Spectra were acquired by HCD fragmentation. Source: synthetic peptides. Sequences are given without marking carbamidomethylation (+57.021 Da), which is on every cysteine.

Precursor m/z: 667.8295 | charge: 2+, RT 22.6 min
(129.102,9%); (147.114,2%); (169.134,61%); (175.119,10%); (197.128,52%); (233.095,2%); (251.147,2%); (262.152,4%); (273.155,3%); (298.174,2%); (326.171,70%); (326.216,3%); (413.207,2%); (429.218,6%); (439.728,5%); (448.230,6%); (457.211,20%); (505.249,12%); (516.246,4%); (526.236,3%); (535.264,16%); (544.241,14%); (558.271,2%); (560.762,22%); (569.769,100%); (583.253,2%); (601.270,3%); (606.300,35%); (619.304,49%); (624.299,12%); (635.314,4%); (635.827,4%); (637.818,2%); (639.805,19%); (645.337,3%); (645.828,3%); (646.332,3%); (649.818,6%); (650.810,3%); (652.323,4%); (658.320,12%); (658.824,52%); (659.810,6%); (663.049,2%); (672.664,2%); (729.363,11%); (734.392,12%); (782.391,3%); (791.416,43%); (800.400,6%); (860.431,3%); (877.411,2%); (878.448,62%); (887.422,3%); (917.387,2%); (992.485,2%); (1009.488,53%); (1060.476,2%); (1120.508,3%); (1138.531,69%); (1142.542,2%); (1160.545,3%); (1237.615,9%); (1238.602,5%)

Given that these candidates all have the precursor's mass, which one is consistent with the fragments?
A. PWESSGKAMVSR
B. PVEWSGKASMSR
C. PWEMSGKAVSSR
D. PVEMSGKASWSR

Best fit: D

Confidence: 99%
Ions assigned: 175.119: y1 +R; 262.152: y2 +S; 448.230: y3 +W; 535.264: y4 +S; 606.300: y5 +A; 734.392: y6 +K; 791.416: y7 +G; 878.448: y8 +S; 439.728: y8^2; 1009.488: y9 +M; 505.249: y9^2; 1138.531: y10 +E; 569.769: y10^2; 619.304: y11^2 +V; 197.128: b2 +PV; 326.171: b3 +E; 457.211: b4 +M; 544.241: b5 +S; 601.270: b6 +G; 729.363: b7 +K; 800.400: b8 +A; 887.422: b9 +S; 1160.545: b11 +WS; 860.431: y8-18; 560.762: y10-18^2; 526.236: b5-18; 583.253: b6-18; 782.391: b8-18; 1142.542: b11-18; 169.134: a2; 298.174: a3; 429.218: a4; 516.246: a5; 658.824: p-18^2; 273.155: int SGK